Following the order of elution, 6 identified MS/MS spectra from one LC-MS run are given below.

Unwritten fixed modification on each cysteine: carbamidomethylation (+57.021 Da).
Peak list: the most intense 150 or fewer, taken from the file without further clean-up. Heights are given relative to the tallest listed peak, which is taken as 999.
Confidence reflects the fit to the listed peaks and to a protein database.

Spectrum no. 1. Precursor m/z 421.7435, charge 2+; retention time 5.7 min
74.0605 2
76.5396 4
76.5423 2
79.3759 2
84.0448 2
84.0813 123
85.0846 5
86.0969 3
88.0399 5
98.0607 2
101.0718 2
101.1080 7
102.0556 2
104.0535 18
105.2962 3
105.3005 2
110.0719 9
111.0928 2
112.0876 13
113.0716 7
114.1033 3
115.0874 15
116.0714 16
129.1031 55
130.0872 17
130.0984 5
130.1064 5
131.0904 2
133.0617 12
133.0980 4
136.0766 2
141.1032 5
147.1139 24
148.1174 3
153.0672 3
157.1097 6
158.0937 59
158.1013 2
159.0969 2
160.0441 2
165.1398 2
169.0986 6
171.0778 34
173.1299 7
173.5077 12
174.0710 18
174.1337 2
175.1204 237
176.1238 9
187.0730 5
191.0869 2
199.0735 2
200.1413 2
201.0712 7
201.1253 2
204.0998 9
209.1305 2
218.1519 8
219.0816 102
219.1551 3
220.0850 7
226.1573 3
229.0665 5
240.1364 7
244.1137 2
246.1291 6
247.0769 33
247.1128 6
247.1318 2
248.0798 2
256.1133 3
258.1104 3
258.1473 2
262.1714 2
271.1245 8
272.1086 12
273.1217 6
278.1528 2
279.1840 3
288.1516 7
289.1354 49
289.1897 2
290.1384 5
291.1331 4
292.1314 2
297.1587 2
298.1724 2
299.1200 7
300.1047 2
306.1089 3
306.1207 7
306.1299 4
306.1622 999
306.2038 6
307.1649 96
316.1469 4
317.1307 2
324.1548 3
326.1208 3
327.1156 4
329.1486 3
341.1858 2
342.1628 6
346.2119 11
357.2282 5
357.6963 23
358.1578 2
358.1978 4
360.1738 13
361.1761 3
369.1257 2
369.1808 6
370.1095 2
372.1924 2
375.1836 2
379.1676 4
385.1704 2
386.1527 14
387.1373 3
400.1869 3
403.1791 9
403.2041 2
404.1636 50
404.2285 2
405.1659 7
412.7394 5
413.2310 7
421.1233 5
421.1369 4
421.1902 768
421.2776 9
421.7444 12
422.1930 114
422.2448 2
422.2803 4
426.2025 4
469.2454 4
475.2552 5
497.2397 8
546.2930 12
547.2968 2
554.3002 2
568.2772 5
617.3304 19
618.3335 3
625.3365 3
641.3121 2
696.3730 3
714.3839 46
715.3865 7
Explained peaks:
147.1139,y1
218.1519,y2
289.1897,y3
346.2119,y4
475.2552,y5
546.2930,y6
617.3304,y7
714.3839,y8
357.6963,y8²⁺
226.1573,b2
554.3002,b6
625.3365,b7
696.3730,b8
129.1031,y1-H2O
130.0872,y1-NH3
200.1413,y2-H2O
201.1253,y2-NH3
209.1305,b2-NH3
279.1840,b3-H2O
240.1364,b5-H2O²⁺
101.1080,a1
412.7394,precursor-H2O²⁺
413.2310,precursor-NH3²⁺
421.7444,precursor²⁺
84.0448,imm(E-H2O)
84.0813,imm(K-NH3)
102.0556,imm(E)
85.0846,imm(K-NH3) M+1
130.1064,y1-H2O M+1
131.0904,y1-NH3 M+1
148.1174,y1 M+1
219.1551,y2 M+1
358.1978,y8²⁺ M+1
422.2448,precursor²⁺ M+1
547.2968,y6 M+1
618.3335,y7 M+1
715.3865,y8 M+1
Proposed peptides:
1) KPAAEGAAK	0.90
Modified residues: none
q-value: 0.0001

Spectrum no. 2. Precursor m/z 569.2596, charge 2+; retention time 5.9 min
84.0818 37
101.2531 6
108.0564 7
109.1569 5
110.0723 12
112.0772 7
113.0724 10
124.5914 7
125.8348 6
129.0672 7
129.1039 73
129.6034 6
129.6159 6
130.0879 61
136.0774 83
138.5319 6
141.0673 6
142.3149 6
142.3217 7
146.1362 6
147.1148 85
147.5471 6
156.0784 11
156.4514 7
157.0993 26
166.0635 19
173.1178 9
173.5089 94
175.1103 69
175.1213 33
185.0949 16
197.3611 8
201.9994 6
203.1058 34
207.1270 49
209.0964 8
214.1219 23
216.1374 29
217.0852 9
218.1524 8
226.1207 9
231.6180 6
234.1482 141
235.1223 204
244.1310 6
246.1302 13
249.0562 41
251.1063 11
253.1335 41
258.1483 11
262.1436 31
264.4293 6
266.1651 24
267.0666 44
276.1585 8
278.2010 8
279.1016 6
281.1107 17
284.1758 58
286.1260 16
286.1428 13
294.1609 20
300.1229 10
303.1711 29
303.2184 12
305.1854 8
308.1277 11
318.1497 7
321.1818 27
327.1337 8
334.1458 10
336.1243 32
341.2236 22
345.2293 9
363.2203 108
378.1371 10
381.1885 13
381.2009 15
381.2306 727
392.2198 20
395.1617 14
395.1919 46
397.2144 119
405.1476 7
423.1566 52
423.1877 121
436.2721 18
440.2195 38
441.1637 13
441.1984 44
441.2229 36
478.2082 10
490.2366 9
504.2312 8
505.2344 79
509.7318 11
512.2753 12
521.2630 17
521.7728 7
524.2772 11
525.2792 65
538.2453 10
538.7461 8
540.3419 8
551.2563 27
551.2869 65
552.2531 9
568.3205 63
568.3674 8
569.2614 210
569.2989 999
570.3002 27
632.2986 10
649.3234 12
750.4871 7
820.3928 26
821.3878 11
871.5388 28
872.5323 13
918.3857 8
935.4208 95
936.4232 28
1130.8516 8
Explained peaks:
147.1148,y1
234.1482,y2
305.1854,y3
392.2198,y4
521.2630,y5
649.3234,y6
820.3928,y8
935.4208,y9
203.1058,b2
129.1039,y1-H2O
130.0879,y1-NH3
216.1374,y2-H2O
632.2986,y6-NH3
918.3857,y9-NH3
509.7318,y10-H2O²⁺
185.0949,b2-H2O
300.1229,b3-H2O
175.1103,a2
569.2614,precursor²⁺
84.0818,imm(K-NH3)
936.4232,y9 M+1
Proposed peptides:
1) TTDGNQESASK	0.99
Modified residues: none
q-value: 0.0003

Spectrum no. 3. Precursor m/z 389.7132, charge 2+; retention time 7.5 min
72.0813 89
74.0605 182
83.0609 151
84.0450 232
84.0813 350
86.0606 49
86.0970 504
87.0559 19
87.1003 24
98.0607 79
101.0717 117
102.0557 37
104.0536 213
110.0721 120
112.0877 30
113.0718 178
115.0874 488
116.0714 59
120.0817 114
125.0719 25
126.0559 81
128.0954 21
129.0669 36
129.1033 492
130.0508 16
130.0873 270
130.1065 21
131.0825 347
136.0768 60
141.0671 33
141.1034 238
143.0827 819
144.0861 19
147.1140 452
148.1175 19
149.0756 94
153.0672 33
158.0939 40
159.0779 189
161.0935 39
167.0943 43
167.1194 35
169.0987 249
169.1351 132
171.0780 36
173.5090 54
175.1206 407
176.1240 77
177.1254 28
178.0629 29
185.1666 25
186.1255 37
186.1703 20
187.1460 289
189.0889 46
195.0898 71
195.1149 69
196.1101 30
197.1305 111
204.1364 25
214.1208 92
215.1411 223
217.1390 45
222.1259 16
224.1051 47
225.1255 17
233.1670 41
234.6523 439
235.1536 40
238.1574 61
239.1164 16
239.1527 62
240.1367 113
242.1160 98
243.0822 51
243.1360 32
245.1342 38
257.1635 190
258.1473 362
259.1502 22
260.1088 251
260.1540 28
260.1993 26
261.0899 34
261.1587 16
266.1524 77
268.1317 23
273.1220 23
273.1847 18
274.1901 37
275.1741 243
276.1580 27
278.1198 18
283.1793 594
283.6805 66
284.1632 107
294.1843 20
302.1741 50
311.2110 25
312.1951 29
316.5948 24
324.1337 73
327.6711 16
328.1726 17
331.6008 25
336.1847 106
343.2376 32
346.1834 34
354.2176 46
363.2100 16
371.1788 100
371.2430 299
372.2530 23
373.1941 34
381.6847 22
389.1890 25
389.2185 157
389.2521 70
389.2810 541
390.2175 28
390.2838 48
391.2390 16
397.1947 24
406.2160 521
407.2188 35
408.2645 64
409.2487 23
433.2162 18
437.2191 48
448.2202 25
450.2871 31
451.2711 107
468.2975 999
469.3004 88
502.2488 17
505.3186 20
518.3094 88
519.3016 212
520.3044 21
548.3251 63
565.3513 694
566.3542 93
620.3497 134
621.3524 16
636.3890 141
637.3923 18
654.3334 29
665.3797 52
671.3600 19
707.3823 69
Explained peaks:
147.1140,y1
275.1741,y2
406.2160,y3
519.3016,y4
260.1540,y4²⁺
620.3497,y5
707.3823,y6
159.0779,b2
129.1033,y1-H2O
130.0873,y1-NH3
257.1635,y2-H2O
258.1473,y2-NH3
141.0671,b2-H2O
242.1160,b3-H2O
131.0825,a2
284.1632,internal-STI-H2O
302.1741,internal-STI
328.1726,internal-TIM-H2O
346.1834,internal-TIM
373.1941,internal-IMQ
433.2162,internal-STIM
74.0605,imm(T)
84.0450,imm(Q-NH3)
84.0813,imm(K-NH3)
86.0970,imm(L/I)
101.0717,imm(Q)
104.0536,imm(M)
87.1003,imm(L/I) M+1
130.1065,y1-H2O M+1
148.1175,y1 M+1
259.1502,y2-NH3 M+1
407.2188,y3 M+1
520.3044,y4 M+1
621.3524,y5 M+1
Proposed peptides:
1) ASTIMQK	0.99
Modified residues: none
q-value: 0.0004

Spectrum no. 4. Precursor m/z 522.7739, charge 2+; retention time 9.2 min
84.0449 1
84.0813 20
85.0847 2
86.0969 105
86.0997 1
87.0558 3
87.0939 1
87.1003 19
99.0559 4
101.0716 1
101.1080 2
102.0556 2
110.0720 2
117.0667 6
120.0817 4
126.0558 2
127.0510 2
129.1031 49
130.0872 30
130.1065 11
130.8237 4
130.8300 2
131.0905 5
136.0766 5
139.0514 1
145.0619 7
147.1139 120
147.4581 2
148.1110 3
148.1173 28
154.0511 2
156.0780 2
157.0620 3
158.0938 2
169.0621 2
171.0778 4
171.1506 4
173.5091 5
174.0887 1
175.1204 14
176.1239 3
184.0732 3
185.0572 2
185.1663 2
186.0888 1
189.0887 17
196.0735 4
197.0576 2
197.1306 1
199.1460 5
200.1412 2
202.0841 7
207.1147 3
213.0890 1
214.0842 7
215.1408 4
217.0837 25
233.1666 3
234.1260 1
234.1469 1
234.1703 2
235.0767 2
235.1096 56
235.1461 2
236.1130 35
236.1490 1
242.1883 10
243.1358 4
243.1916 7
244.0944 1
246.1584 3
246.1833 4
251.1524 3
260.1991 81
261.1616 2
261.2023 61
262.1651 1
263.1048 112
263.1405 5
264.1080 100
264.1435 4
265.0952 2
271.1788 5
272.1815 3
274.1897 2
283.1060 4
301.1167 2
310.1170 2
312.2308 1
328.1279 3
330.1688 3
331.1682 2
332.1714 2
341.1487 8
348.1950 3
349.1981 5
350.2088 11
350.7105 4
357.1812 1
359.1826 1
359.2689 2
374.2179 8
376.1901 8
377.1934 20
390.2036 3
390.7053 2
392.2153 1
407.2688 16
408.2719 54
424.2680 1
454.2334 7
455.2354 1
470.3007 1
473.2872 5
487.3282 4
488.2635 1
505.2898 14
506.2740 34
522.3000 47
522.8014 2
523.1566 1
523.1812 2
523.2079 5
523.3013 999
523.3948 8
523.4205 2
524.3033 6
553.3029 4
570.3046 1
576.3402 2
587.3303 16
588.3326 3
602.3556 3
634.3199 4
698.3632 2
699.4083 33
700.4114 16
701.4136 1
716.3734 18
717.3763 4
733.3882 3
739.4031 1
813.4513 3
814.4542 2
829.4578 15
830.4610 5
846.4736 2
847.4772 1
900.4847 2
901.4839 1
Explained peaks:
147.1139,y1
246.1833,y2
359.2689,y3
487.3282,y4
602.3556,y5
699.4083,y6
350.2088,y6²⁺
813.4513,y7
900.4847,y8
145.0619,b2
129.1031,y1-H2O
130.0872,y1-NH3
470.3007,y4-NH3
127.0510,b2-H2O
214.0842,b3-H2O
328.1279,b4-H2O
117.0667,a2
341.1487,internal-PDQ
357.1812,internal-DQL
454.2334,internal-PDQL
553.3029,internal-PDQLV
84.0449,imm(Q-NH3)
84.0813,imm(K-NH3)
86.0969,imm(L/I)
87.0558,imm(N)
101.0716,imm(Q)
101.1080,imm(K)
85.0847,imm(K-NH3) M+1
130.1065,y1-H2O M+1
148.1173,y1 M+1
350.7105,y6²⁺ M+1
455.2354,internal-PDQL M+1
700.4114,y6 M+1
701.4136,y6 M+2
814.4542,y7 M+1
901.4839,y8 M+1
Proposed peptides:
1) GSSNPDQLVK	0.99
Modified residues: none
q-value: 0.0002

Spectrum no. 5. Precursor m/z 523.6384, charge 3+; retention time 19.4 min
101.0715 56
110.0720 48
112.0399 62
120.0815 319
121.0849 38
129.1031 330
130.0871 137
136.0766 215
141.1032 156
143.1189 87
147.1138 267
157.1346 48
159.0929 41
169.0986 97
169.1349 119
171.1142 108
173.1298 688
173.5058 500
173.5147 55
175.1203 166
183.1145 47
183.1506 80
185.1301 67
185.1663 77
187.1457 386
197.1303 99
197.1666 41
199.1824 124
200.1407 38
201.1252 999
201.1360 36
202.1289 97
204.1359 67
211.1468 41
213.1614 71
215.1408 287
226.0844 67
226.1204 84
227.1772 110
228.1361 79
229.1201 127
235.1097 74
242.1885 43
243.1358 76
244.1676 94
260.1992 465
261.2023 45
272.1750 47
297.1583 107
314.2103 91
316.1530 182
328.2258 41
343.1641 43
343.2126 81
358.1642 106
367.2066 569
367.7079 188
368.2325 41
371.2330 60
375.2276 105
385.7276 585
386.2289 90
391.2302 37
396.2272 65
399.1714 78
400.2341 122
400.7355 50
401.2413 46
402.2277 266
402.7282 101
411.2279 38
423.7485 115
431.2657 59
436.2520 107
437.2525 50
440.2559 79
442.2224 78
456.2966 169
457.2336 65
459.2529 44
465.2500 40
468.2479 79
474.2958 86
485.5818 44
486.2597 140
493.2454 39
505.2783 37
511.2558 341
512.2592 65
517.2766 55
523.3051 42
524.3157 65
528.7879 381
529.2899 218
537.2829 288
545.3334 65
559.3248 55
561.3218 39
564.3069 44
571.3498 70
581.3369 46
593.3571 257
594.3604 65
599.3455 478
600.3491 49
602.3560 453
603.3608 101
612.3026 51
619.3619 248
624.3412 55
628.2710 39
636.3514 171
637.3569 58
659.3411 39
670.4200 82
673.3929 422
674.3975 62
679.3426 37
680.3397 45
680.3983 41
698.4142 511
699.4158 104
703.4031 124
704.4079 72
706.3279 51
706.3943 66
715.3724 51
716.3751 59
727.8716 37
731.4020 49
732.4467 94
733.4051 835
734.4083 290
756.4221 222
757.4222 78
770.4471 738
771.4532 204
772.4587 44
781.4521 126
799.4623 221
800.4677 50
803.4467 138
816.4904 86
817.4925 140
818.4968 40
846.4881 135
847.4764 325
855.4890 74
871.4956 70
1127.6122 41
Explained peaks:
147.1138,y1
260.1992,y2
375.2276,y3
474.2958,y4
545.3334,y5
602.3560,y6
673.3929,y7
770.4471,y8
385.7276,y8²⁺
871.4956,y9
436.2520,y9²⁺
242.1885,b2
371.2330,b3
486.2597,b4
599.3455,b5
698.4142,b6
799.4623,b7
400.2341,b7²⁺
129.1031,y1-H2O
130.0871,y1-NH3
468.2479,b4-H2O
581.3369,b5-H2O
680.3983,b6-H2O
781.4521,b7-H2O
391.2302,b7-H2O²⁺
571.3498,a5
670.4200,a6
226.1204,internal-PAG
228.1361,internal-GAV
297.1583,internal-PAGA
314.2103,internal-LVT
343.1641,internal-GAVD
358.1642,internal-LED
396.2272,internal-PAGAV
457.2336,internal-EDLV
511.2558,internal-PAGAVD
261.2023,y2 M+1
386.2289,y8²⁺ M+1
400.7355,b7²⁺ M+1
401.2413,b7²⁺ M+2
512.2592,internal-PAGAVD M+1
600.3491,b5 M+1
603.3608,y6 M+1
674.3975,y7 M+1
699.4158,b6 M+1
771.4532,y8 M+1
772.4587,y8 M+2
800.4677,b7 M+1
Proposed peptides:
1) KLEDLVTPAGAVDLK	0.99
Modified residues: none
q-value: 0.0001

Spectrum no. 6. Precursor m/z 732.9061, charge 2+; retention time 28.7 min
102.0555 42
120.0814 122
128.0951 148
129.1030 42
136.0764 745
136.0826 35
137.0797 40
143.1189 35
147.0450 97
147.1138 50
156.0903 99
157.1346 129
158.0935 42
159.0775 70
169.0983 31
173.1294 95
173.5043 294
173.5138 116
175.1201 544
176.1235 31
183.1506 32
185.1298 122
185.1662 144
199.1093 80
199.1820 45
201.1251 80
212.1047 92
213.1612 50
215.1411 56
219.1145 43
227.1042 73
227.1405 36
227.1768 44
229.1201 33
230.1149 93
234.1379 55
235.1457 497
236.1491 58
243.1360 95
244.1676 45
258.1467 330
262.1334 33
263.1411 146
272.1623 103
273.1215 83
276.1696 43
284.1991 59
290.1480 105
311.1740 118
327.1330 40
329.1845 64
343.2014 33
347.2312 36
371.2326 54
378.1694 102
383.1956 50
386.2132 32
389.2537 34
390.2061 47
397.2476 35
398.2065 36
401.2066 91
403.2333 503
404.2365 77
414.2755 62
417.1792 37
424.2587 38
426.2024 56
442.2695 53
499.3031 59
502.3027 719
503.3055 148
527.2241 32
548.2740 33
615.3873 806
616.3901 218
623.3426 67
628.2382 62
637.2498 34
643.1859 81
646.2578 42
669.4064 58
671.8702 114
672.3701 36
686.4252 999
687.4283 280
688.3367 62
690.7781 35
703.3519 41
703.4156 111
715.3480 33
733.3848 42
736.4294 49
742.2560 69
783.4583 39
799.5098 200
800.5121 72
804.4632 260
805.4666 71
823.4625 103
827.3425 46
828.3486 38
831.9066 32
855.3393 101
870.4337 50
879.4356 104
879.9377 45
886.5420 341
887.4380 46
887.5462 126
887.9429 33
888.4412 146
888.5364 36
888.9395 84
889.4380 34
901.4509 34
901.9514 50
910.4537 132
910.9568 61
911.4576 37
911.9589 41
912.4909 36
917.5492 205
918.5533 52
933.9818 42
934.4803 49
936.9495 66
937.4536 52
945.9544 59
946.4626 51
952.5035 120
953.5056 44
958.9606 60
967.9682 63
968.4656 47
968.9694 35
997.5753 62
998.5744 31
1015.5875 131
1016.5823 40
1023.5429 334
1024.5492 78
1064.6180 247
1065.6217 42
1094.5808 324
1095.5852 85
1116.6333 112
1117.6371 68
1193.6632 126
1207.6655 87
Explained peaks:
147.1138,y1
347.2312,y3
623.3426,y5
736.4294,y6
823.4625,y7
952.5035,y8
1023.5429,y9
1094.5808,y10
1207.6655,y11
258.1467,b3
371.2326,b4
442.2695,b5
129.1030,y1-H2O
403.2333,y7-H2O²⁺
424.2587,b5-H2O
414.2755,a5
102.0555,imm(E)
120.0814,imm(F)
953.5056,y8 M+1
1024.5492,y9 M+1
1095.5852,y10 M+1
Proposed peptides:
1) SGLLAAESIFESIK	0.99
Modified residues: none
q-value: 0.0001

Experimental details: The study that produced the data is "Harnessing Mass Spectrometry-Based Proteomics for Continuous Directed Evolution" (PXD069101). Material from Saccharomyces cerevisiae was analysed. Yeast OrthoRep populations carrying the Arabidopsis methionine synthases AtMS1 or AtMS2 were continuously evolved under rising selenomethionine in methionine-free medium. Label-free untargeted proteomics compared evolved with unevolved (starter) populations of each enzyme to assess target enzyme abundance and host methionine metabolic adaptation. Sample details: method: nano C18 LC, Orbitrap Fusion DDA, label-free. Digested with trypsin. The spectra were recorded with HCD fragmentation.